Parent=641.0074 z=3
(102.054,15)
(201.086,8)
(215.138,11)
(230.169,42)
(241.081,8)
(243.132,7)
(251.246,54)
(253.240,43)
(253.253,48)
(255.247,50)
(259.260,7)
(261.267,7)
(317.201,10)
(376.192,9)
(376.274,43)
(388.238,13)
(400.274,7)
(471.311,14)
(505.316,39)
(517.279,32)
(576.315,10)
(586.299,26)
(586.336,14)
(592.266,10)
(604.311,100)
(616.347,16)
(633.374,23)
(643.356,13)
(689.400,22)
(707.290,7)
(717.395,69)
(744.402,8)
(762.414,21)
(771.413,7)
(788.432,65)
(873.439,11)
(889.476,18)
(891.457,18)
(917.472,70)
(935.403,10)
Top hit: no confident match

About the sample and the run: The sample comes from Mytilus galloprovincialis. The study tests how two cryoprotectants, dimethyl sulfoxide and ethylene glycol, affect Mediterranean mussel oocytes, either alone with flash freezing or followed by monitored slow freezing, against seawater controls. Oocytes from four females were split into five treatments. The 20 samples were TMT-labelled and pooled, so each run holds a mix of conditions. Conditions of this sample: material: oocytes; multiplexed conditions: seawater control, DMSO 1.5 M, ethylene glycol 1.5 M, each cryoprotectant with flash freezing or monitored slow freezing; fraction: 1. The enzyme used for digestion was trypsin. Which instrument? LTQ Orbitrap Elite.